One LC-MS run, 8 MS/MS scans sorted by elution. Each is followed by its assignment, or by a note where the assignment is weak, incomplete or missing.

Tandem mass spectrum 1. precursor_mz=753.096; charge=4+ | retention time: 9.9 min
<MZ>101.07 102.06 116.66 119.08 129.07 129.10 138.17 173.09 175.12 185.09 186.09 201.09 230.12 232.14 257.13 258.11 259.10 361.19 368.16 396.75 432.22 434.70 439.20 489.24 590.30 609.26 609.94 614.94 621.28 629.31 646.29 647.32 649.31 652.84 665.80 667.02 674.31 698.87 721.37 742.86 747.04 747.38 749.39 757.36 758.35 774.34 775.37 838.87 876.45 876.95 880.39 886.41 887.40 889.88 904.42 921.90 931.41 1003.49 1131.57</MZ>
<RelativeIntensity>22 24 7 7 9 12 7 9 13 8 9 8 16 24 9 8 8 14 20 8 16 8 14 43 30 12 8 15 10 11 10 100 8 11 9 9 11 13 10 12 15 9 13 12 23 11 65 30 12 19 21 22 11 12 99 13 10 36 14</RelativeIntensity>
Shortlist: {"EAGQAQM[Oxidation]NKGAGTSAEETTQVEQGTGAEGR": "very strong, 99%"}
Assigned peaks: y1 = 175.12, y2 = 232.14, y3 = 361.19, y4 = 432.22, y5 = 489.24, y6 = 590.30, y7 = 647.32, y8 = 775.37, y9 = 904.42, y10 = 1003.49, b2 = 201.09, b3 = 258.11, b14 2+ = 674.31, b16 2+ = 774.34, b17 2+ = 838.87, y7-H2O = 629.31, y8-H2O = 757.36, y8-NH3 = 758.35, y9-H2O = 886.41, y9-NH3 = 887.40, b4-H2O = 368.16, b5-H2O = 439.20, b14-NH3 2+ = 665.80, b18-H2O 2+ = 880.39, b19-NH3 2+ = 931.41, a1 = 102.06, a2 = 173.09, a3 = 230.12, int. AG = 129.07, int. GQ = 186.09, int. AGQ = 257.13, int. EE = 259.10, Q immonium = 101.07

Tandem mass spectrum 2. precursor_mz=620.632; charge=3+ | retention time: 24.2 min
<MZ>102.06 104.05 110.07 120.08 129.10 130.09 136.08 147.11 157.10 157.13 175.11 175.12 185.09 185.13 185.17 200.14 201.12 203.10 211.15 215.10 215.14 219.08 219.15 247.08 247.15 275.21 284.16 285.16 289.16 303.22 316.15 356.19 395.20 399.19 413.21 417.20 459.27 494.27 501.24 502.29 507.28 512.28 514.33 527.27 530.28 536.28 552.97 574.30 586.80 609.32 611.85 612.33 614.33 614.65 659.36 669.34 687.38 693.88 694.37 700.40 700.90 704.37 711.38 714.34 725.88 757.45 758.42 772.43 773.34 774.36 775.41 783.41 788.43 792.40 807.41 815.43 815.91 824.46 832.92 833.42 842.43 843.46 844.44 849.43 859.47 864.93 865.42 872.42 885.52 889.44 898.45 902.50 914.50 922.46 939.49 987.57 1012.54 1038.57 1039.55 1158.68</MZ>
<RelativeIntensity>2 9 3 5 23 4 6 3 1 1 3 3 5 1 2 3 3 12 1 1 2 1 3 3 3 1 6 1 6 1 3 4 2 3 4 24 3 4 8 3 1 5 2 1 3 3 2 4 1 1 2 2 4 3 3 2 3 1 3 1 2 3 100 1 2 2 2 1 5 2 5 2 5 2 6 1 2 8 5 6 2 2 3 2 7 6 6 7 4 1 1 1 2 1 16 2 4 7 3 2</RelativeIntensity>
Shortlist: {"MDYIRM[Oxidation]IEEEQMKK": "strong, 85%", "MDYIRMIEEEQM[Oxidation]KK": "very weak, 5%"}
Assigned peaks, taking the likeliest candidate: y1 = 147.11, y2 = 275.21, y6 = 792.40, y10 2+ = 669.34, y11 2+ = 725.88, y12 2+ = 807.41, y13 2+ = 864.93, b2 = 247.08, y1-H2O = 129.10, y1-NH3 = 130.09, y11-CH4SO 2+ = 693.88, y12-CH4SO 2+ = 775.41, y13-CH4SO 2+ = 832.92, a2 = 219.08, E immonium = 102.06, M immonium = 104.05, Y immonium = 136.08
Probable second peptide in the scan: TTVDIPLPDGGR [z=2] - y1 = 175.12, b2 = 203.10, y3 = 289.16, b4 = 417.20, y5 = 501.24, b5 = 530.28, y6 = 614.33, y7 = 711.38, y9 = 939.49, y10 = 1038.57

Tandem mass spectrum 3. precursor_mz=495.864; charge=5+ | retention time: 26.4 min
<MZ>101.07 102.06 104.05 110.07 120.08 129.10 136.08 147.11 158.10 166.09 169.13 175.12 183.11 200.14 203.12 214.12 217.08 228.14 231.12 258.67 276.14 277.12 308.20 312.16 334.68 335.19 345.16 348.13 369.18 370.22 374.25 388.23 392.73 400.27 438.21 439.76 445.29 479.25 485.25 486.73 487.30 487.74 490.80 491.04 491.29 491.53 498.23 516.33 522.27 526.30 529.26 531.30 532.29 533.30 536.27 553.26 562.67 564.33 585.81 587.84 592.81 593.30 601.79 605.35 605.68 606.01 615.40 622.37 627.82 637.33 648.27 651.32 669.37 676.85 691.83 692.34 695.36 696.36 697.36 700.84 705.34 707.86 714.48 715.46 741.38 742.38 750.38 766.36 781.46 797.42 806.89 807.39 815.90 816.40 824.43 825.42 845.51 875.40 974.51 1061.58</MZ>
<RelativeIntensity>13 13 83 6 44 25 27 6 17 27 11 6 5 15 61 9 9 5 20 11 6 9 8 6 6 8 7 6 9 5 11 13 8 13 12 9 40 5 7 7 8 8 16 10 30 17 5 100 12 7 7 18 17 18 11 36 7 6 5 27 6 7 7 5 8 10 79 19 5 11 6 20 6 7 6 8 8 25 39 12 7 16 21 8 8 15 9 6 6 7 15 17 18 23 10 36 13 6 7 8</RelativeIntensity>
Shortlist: {"MVNIAMHGHNPVLSEMVVAAARK": "very strong, 99%"}
Assigned peaks: y1 = 147.11, y3 = 374.25, y4 = 445.29, y5 = 516.33, y5 2+ = 258.67, y6 = 615.40, y6 2+ = 308.20, y8 = 845.51, y10 = 1061.58, y10 2+ = 531.30, y11 2+ = 587.84, b2 = 231.12, b3 = 345.16, b10 2+ = 553.26, b10 3+ = 369.18, b11 2+ = 601.79, b12 2+ = 651.32, b13 2+ = 707.86, b15 2+ = 815.90, y1-H2O = 129.10, b14-H2O 2+ = 742.38, b15-H2O 2+ = 806.89, b15-NH3 2+ = 807.39, a2 = 203.12, int. NI-CO = 200.14, int. VN = 214.12, int. SE = 217.08, int. NI = 228.14, int. SEM = 348.13, int. AAAR = 370.22, E immonium = 102.06, M immonium = 104.05, H immonium = 110.07, b15 2+ isotope = 816.40

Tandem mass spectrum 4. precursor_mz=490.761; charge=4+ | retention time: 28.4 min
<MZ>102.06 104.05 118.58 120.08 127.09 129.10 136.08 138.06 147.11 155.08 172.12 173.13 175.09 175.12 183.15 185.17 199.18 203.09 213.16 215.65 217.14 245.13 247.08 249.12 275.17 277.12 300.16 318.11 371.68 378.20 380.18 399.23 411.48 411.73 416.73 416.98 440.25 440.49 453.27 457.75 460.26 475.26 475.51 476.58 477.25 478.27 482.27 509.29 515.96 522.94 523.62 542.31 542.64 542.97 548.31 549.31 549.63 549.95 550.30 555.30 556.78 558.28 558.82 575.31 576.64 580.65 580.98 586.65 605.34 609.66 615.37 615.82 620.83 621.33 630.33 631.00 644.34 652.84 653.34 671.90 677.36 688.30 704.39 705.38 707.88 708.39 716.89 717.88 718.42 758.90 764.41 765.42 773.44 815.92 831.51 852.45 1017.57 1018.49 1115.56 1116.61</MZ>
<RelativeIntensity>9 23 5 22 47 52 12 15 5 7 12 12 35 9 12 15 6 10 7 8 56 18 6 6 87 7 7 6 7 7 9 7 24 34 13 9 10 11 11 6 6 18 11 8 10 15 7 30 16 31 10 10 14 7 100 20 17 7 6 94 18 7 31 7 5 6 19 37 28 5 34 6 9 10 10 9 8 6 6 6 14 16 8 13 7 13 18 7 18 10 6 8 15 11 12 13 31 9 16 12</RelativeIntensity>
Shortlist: {"AMDPLKELMERTDRVR": "very strong, 99%"}
Assigned peaks: y1 = 175.12, y3 2+ = 215.65, y10 2+ = 652.84, y11 2+ = 716.89, y11 3+ = 478.27, y12 2+ = 773.44, y12 3+ = 515.96, y13 3+ = 548.31, y13 4+ = 411.48, y14 3+ = 586.65, y15 3+ = 630.33, b2 = 203.09, b3 = 318.11, y7-NH3 2+ = 457.75, y10-NH3 2+ = 644.34, y11-NH3 2+ = 708.39, a2 = 175.09, E immonium = 102.06, M immonium = 104.05, y13 4+ isotope = 411.73

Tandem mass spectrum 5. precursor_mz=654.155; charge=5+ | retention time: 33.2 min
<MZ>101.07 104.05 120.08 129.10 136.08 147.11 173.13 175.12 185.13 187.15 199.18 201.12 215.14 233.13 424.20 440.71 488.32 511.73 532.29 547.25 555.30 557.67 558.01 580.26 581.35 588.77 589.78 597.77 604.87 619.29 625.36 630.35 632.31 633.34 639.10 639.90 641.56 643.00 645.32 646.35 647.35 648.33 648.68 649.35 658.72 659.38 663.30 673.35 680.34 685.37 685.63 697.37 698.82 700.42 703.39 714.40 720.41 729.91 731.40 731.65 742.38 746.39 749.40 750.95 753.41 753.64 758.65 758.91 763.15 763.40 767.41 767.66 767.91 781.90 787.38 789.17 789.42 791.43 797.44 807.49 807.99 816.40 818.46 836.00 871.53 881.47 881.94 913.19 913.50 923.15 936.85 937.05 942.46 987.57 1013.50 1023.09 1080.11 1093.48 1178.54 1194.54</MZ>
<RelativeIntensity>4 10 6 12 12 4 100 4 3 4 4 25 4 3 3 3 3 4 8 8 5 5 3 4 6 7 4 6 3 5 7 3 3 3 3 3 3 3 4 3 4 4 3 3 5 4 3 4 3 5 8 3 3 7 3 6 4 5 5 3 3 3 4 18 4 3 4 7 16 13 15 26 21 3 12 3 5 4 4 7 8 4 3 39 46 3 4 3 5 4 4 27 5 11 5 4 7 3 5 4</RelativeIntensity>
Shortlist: {"SLGSANPHNMVNATMAGLTSLKRAEEVAKLR": "strong, 90%"}
Assigned peaks: y1 = 175.12, y12 2+ = 700.42, y13 2+ = 750.95, y14 2+ = 807.49, y15 2+ = 836.00, y15 3+ = 557.67, y16 2+ = 871.53, y16 3+ = 581.35, y17 2+ = 937.05, y18 2+ = 987.57, y18 3+ = 658.72, y19 2+ = 1023.09, y20 2+ = 1080.11, y20 3+ = 720.41, b2 = 201.12, a2 = 173.13, int. LT-CO = 187.15, int. LT = 215.14, M immonium = 104.05, y14 2+ isotope = 807.99

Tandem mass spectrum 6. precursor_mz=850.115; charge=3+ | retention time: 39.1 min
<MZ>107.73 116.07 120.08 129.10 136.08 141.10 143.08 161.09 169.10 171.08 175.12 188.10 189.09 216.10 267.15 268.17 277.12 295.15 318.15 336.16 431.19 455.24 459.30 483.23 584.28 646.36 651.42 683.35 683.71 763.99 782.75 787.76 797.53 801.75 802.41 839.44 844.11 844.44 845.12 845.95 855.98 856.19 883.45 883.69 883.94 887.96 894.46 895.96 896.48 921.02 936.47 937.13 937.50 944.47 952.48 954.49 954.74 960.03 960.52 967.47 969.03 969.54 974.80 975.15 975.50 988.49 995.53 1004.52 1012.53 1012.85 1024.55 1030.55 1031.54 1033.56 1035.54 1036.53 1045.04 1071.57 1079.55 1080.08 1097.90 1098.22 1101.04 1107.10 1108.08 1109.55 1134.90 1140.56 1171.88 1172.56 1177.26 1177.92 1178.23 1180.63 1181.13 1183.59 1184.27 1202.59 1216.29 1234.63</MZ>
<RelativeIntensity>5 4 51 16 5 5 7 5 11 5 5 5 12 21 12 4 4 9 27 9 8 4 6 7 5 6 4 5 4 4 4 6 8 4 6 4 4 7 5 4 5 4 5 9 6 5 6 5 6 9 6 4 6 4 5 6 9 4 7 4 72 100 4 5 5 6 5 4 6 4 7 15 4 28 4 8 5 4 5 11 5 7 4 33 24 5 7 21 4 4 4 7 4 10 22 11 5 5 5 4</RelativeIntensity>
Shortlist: {"STFFEPEELWREAEPKIAQLK": "strong, 90%"}
Assigned peaks: y4 = 459.30, y7 = 797.53, y14 2+ = 855.98, y16 2+ = 969.03, y17 2+ = 1033.56, y18 2+ = 1107.10, y19 2+ = 1180.63, b2 = 189.09, b3 = 336.16, b4 = 483.23, y1-H2O = 129.10, y16-H2O 2+ = 960.03, y16-NH3 2+ = 960.52, y17-H2O 2+ = 1024.55, b2-H2O = 171.08, b3-H2O = 318.15, b17-H2O 2+ = 1036.53, a2 = 161.09, a4 = 455.24, precursor-H2O 3+ = 844.11, precursor-NH3 3+ = 844.44, int. PKIAQL = 651.42, F immonium = 120.08, y16 2+ isotope = 969.54, y19 2+ isotope = 1181.13

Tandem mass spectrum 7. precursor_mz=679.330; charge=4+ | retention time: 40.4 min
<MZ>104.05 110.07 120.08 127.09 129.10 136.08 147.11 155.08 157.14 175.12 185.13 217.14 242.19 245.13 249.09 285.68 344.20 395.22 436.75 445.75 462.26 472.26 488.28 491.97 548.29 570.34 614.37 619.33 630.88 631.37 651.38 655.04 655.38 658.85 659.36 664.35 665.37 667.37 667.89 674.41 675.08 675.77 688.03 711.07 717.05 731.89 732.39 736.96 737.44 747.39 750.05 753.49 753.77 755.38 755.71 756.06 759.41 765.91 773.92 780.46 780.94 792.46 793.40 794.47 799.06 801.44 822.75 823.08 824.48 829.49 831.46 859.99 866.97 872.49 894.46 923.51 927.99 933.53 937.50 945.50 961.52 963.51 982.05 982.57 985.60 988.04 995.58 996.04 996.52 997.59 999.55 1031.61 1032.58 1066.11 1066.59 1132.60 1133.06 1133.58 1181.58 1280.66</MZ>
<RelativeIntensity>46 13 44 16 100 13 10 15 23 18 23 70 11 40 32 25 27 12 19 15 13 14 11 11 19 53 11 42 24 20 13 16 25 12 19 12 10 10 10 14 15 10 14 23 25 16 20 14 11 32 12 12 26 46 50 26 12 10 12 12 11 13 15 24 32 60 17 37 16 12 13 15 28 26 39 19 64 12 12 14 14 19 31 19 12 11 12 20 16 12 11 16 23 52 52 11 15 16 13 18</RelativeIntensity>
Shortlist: {"M[Oxidation]TAMDSATNNAKEMIDRLTLAMNR": "moderate, 65%", "MTAM[Oxidation]DSATNNAKEMIDRLTLAMNR": "very weak, 25%"}
Assigned peaks, taking the likeliest candidate: y1 = 175.12, y11 2+ = 667.37, y12 2+ = 731.89, y14 2+ = 831.46, y16 2+ = 945.50, y17 2+ = 996.04, y17 3+ = 664.35, y18 3+ = 688.03, y19 3+ = 717.05, y20 3+ = 755.38, y21 3+ = 799.06, y22 3+ = 822.75, b2 = 249.09, y7-NH3 = 801.44, y11-NH3 2+ = 658.85, precursor-NH3 4+ = 675.08, M immonium = 104.05, y12 2+ isotope = 732.39, y22 3+ isotope = 823.08

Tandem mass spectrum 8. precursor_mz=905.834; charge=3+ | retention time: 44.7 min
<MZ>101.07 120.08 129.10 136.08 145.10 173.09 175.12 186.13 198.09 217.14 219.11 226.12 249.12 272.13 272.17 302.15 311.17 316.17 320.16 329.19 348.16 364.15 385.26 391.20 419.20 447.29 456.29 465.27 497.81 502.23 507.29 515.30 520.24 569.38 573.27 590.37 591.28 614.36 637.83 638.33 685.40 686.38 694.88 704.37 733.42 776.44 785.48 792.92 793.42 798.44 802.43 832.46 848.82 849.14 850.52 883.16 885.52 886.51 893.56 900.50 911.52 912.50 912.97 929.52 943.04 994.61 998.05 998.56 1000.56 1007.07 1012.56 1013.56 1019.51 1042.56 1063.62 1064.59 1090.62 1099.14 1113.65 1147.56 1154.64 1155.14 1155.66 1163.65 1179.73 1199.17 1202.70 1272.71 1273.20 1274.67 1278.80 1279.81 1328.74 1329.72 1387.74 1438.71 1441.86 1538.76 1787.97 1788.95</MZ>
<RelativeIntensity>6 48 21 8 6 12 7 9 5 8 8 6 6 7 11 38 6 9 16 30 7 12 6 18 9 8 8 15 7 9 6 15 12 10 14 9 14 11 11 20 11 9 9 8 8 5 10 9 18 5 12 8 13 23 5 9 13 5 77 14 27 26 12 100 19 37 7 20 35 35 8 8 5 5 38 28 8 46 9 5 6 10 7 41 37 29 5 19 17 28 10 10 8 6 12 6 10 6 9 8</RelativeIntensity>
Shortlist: {"TMLRPQAITFDIQSLAPFAVSVPGR": "very strong, 99%"}
Assigned peaks: y1 = 175.12, y3 = 329.19, y5 = 515.30, y6 = 614.36, y7 = 685.40, y9 = 929.52, y9 2+ = 465.27, y10 = 1000.56, y11 = 1113.65, y13 = 1328.74, b7 = 798.44, b8 = 911.52, b9 = 1012.56, b11 = 1274.67, b11 2+ = 637.83, b12 = 1387.74, y9-NH3 = 912.50, b14-H2O 2+ = 792.92, b19-H2O 2+ = 1042.56, int. APF = 316.17, int. TFD = 364.15, Q immonium = 101.07, F immonium = 120.08, b9 isotope = 1013.56
Probable second peptide in the scan: ATFAEALQDAEKYVGKTPNILALPR [z=3] - b2 = 173.09, y2 = 272.17, b3 = 320.16, y3 = 385.26, b4 = 391.20, y4 = 456.29, b5 = 520.24, y5 = 569.38, b6 = 591.28, b7 = 704.37, y8 = 893.56, y9 = 994.61, y11 = 1179.73, y12 = 1278.80, y13 = 1441.86

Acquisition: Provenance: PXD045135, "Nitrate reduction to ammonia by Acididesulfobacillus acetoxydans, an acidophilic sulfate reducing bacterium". The biological material was derived from Acididesulfobacillus acetoxydans. Sample conditions: strain: DSM 29876; material: cells; medium: anoxic basal medium with glycerol and yeast extract; time: mid-exponential phase; treatment: sulfate as electron acceptor (20 mM sulfate). Peptides were produced with trypsin as the protease. For these measurements the instrument was Orbitrap Exploris 480 and fragmentation was done by HCD.